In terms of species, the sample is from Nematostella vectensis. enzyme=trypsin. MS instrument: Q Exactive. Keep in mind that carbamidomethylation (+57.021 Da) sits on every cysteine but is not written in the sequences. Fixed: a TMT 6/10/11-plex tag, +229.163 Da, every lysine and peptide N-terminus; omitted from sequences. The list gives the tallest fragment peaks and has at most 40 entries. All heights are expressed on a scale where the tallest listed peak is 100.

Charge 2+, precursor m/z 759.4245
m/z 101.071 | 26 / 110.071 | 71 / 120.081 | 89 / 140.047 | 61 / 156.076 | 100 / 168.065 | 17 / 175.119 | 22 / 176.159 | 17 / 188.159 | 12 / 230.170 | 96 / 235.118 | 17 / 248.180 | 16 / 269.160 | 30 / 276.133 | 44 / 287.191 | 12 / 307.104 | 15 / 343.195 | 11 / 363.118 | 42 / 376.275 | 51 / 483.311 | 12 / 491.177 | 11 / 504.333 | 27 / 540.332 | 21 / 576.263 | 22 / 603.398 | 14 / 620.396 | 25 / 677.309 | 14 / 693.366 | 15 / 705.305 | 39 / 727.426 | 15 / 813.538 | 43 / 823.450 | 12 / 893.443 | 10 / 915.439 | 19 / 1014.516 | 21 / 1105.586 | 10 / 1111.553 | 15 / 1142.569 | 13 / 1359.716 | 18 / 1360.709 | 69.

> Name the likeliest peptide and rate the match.
* GCEEPLVQK	99%

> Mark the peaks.
101.07 = Imm-Q | 230.17 = whole tag | 287.19 = b1 | 376.28 = y1 | 504.33 = y2 | 576.26 = b3 | 603.40 = y3 | 677.31 = a4 | 705.31 = b4 | 813.54 = y5 | 915.44 = b6 | 1014.52 = b7 | 1142.57 = b8

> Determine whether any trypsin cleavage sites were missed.
Count: 0.

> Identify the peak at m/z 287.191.
For m/z 287.191, the assignment is b1: the first residue (G), charge 1+.

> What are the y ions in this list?
y1, y2, y3 and y5.